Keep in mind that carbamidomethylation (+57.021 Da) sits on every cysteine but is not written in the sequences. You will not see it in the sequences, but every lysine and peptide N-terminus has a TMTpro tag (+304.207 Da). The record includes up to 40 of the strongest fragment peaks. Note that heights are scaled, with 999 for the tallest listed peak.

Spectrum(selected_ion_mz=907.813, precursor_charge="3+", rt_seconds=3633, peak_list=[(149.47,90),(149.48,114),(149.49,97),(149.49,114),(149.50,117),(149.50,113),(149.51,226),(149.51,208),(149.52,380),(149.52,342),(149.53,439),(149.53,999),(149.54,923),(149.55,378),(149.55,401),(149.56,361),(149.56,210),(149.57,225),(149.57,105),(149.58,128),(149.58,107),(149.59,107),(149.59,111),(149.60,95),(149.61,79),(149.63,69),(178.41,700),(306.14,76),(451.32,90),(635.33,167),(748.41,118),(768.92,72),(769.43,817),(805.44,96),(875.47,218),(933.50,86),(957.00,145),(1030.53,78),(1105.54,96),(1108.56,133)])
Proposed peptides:
#1 SENLGQGDKPDYFSSVATVV (prob. 0.90)
Mods: only the fixed ones | Elemental formula: C108[13C]14H191N25[15N]4O40 | Explained intensity: 21% | Bonds covered: 9 of 19 | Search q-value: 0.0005 | From protein: Replication protein A 70 kDa DNA-binding subunit (RPA1, P27694) | Neutral mass: 2720.417 Da | Termini: one end was not made by the enzyme
Marked peaks:
m/z 635.33: b3
m/z 748.41: b4
m/z 769.43: b9(2+)
m/z 805.44: b5
m/z 875.47: b11(2+)
m/z 933.50: b6
m/z 957.00: b12(2+)
m/z 1030.53: b13(2+)
m/z 1105.54: b8
m/z 1108.56: b15-H2O(2+)

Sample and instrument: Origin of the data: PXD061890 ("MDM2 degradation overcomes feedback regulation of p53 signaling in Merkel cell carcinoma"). Derived from Homo sapiens. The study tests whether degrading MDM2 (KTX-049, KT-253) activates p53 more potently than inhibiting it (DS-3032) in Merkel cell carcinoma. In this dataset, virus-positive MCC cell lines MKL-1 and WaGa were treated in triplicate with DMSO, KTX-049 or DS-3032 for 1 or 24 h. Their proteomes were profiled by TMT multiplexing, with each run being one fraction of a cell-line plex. Cleaved with trypsin. Acquired on Orbitrap Fusion Lumos with HCD.